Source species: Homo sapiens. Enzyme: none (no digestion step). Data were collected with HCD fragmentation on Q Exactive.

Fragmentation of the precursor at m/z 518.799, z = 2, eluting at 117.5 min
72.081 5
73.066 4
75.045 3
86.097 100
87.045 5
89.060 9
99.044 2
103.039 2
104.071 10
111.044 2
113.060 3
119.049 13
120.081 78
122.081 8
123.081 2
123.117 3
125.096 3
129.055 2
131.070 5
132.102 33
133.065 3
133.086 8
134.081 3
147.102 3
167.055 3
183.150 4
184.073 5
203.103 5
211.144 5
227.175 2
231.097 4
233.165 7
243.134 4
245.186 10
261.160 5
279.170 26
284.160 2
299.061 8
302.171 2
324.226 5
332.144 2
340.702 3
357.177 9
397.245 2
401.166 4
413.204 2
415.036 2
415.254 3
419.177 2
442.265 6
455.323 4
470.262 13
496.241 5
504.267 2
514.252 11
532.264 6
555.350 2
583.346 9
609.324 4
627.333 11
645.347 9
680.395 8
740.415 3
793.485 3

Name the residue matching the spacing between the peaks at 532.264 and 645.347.
Difference 113.083, in line with leucine or isoleucine (L/I) (residue mass 113.084).

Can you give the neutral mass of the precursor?
The m/z less the proton mass (1.00728), all multiplied by 2, is 1035.583 Da.

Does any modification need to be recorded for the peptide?
No modifications to list.

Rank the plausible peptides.
1) TETSIILFL (99%)

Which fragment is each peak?
86.097 -> imm(L/I); 120.081 -> imm(F); 132.102 -> y1; 203.103 -> a2; 227.175 -> internal II; 231.097 -> b2; 261.160 -> y2-H2O; 279.170 -> y2; 284.160 -> internal TSI-H2O; 302.171 -> internal TSI; 332.144 -> b3; 401.166 -> b4-H2O; 415.254 -> internal TSII; 419.177 -> b4; 504.267 -> a5; 514.252 -> b5-H2O; 532.264 -> b5; 627.333 -> b6-H2O; 645.347 -> b6; 740.415 -> b7-H2O

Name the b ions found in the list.
b2, b3, b4, b5 and b6.

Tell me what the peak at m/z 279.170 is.
m/z: 279.170 | Ion: y2 | Description: the last 2 residues (FL), charge 1+

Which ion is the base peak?
That's imm(L/I) at m/z 86.097, in other words the immonium ion of leucine or isoleucine.

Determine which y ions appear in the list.
y1 and y2.